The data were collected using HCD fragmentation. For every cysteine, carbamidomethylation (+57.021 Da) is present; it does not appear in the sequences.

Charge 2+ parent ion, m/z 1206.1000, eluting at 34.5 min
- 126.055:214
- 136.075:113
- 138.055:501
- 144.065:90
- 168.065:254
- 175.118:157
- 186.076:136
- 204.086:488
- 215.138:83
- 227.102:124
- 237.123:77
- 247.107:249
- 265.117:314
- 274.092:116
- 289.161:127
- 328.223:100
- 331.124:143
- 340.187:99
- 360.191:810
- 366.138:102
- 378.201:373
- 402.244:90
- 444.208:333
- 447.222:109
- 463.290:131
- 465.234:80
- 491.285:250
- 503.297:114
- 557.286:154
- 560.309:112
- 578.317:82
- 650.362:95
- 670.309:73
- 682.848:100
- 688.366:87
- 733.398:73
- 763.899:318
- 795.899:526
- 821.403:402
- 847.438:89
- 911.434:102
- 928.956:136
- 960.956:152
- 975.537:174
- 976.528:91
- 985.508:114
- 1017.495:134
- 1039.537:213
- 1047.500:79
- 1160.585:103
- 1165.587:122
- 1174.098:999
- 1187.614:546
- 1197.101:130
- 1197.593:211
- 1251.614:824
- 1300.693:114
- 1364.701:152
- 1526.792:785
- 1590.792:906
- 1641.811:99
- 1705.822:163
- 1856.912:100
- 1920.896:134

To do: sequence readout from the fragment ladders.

Neutral mass 2410.185 Da (precursor m/z 1206.1000, 2+).

y series | from C-terminus | start H2O + H+ (19.018):
y1 175.118: +156.100 = R
y2 289.161: +114.043 = N
y3 402.244: +113.083 = L/I
y4 503.297: +101.053 = T
y5 650.362: +147.065 = F
y7 911.434: +261.072 = perhaps C(+57.02) + T, or M(+15.99) + N (order unknown)
y8 1039.537: +128.103 = K
y10 1251.614: +212.077 = perhaps D + P (order unknown)
y11 1364.701: +113.087 = L/I
y13 1590.792: +226.091 = perhaps E + P (order unknown)
y14 1705.822: +115.030 = D
y16 1920.896: +215.074 = perhaps N + T, or Q + S (order unknown)
MH+ exceeds the last y ion by 490.30, corresponding to an unassigned stretch

b ladder, starting at 1.007 for a proton, read from the N-terminus:
b2 265.117: +264.110 = perhaps T + Y (order unknown)
b3 378.201: +113.084 = L/I
b4 491.285: +113.084 = L/I
b5 578.317: +87.032 = S
b7 821.403: +243.086 = perhaps D + Q, or E + N, or G + W (order unknown)
b9 1047.500: +226.097 = perhaps E + P (order unknown)
b10 1160.585: +113.085 = L/I

The complement of y 1705.822 lies 128.06 from b 578.317: Q

Combined: <gap 264.110>LLSQD<gap 226.097>L<gap 212.077>K<gap 261.072>FTLNR. These steps give only the mass of each gap. L = Leu or Ile.

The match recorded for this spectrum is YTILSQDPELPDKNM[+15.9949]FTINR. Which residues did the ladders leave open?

The gap of 264.110 is YT, calculated 264.111.
The gap of 226.097 is PE, calculated 226.095.
The gap of 212.077 is PD, calculated 212.080.
The gap of 261.072 is NM[+15.9949], calculated 261.078.
The whole peptide comes to 2410.184 Da, against 2410.185 measured.

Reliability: secure, 99%
Identified fragments: [(136.075, "Imm-Y"), (175.118, "y1"), (215.138, "int(TI)"), (227.102, "int(PE)"), (237.123, "a2"), (247.107, "b2-H2O"), (265.117, "b2"), (289.161, "y2"), (328.223, "int(TIL)"), (331.124, "int(SQD)"), (340.187, "int(PEL)"), (360.191, "b3-H2O"), (378.201, "b3"), (402.244, "y3"), (444.208, "int(LSQD)"), (463.290, "a4"), (491.285, "b4"), (503.297, "y4"), (560.309, "b5-H2O"), (578.317, "b5"), (650.362, "y5"), (682.848, "y11++"), (688.366, "b6-H2O"), (733.398, "y6-CH4SO"), (763.899, "y13-CH4SO++"), (795.899, "y13++"), (821.403, "b7"), (847.438, "y7-CH4SO"), (911.434, "y7"), (928.956, "y16-CH4SO++"), (960.956, "y16++"), (975.537, "y8-CH4SO"), (1017.495, "y17++"), (1039.537, "y8"), (1047.500, "b9"), (1160.585, "b10"), (1174.098, "precursor-CH4SO++"), (1187.614, "y10-CH4SO"), (1197.101, "precursor-H2O++"), (1197.593, "precursor-NH3++"), (1251.614, "y10"), (1300.693, "y11-CH4SO"), (1364.701, "y11"), (1526.792, "y13-CH4SO"), (1590.792, "y13"), (1641.811, "y14-CH4SO"), (1705.822, "y14"), (1856.912, "y16-CH4SO"), (1920.896, "y16")]